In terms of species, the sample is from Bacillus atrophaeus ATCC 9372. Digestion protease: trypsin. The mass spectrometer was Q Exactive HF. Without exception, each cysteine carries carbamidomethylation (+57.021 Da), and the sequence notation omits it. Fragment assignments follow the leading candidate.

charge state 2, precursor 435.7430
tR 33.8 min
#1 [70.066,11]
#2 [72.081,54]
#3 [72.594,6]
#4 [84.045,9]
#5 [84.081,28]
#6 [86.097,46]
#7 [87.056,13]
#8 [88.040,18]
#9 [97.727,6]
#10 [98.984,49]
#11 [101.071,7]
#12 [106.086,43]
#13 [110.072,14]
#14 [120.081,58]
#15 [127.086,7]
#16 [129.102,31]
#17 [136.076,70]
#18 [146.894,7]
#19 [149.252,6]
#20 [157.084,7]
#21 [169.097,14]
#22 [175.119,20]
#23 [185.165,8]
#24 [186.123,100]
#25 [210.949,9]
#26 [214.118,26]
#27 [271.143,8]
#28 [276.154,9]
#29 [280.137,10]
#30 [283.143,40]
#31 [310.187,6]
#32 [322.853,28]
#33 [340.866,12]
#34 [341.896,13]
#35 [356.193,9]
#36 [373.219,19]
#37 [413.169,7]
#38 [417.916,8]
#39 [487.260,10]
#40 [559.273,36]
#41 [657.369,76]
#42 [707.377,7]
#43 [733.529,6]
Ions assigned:
  175.12 y1 +R
  373.22 y3 +PT
  487.26 y4 +N
  657.37 y6 +GL
  214.12 b2 +NV
  271.14 b3 +G
  356.19 y3-NH3
  87.06 a1
  186.12 a2
  70.07 P immonium
  72.08 V immonium
  86.10 L/I immonium
Candidate sequences: {"NVGLNPTR": "almost certain"}
Elemental formula: C36H63N13O12; Precursor error: -0.5 ppm; Share of listed intensity explained: 40%; Protein match: 3-phosphoshikimate 1-carboxyvinyltransferase (aroA, A0ABM5LY41); Protein's organism: Bacillus atrophaeus; Precursor neutral mass: 869.471 Da; Residues whose order the peaks leave open: N1-V2, P6-T7